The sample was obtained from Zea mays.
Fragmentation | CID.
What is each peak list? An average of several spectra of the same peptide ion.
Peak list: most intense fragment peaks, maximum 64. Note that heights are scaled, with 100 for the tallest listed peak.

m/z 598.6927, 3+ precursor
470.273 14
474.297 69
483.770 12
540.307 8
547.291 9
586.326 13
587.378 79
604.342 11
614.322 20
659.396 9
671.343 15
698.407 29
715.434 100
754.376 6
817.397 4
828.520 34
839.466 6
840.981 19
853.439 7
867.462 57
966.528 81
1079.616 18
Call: LSYLHGPVVLQIVSLR
Estimated probability: 0.99
Modifications: none | Chemical formula: C84H140N22O21 | Theoretical neutral mass: 1793.0563 Da | Intensity explained: 94% | Bond coverage: 9 of 15 | Order not shown by the fragments: S2-L4, P7-V8, V13-R16
Marked peaks:
470.273 14 n/a
474.297 69 y4
483.770 12 b9^2+
540.307 8 b10^2+
547.291 9 n/a
586.326 13 a5
587.378 79 y5
604.342 11 b11^2+
614.322 20 b5
659.396 9 y12^2+
671.343 15 b6
698.407 29 y6-NH3
715.434 100 y6
754.376 6 n/a
817.397 4 n/a
828.520 34 y7
839.466 6 a8
840.981 19 y15^2+
853.439 7 n/a
867.462 57 b8
966.528 81 b9
1079.616 18 b10